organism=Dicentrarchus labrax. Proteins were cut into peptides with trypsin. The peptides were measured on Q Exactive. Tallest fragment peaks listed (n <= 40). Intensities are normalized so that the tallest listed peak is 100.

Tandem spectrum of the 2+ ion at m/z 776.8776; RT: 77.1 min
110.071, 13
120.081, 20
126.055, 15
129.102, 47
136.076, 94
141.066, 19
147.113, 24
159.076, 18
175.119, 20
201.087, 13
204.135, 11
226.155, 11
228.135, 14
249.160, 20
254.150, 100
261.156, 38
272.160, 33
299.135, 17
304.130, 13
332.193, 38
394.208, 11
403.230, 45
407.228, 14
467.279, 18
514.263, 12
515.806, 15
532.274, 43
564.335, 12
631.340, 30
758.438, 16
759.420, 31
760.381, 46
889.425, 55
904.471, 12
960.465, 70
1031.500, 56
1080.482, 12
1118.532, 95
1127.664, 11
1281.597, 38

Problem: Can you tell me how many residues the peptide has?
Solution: Length: 16 residues.

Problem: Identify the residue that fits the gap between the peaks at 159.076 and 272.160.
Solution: Peak-to-peak difference 113.084; matches leucine or isoleucine (L/I), residue mass 113.084.

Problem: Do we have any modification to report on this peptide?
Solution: Nope.

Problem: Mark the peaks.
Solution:
ion	m/z
y1-18	129.10
imm. Y	136.08
b2-18	141.07
y1	147.11
b2	159.08
AE internal	201.09
y2	204.14
b3-18	254.15
y3	261.16
b3	272.16
y4	332.19
y5	403.23
y6-18	514.26
y6	532.27
y7	631.34
y8	760.38
y9	889.43
y10	960.47
y11	1031.50
y12	1118.53
y13	1281.60

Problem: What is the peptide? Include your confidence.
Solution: GTIYSAAEEVEAAGGK
Reliability: confident, 99%
Could also be: none

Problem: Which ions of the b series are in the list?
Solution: b2 and b3.

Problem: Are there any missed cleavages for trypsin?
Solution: Missed cleavages: none.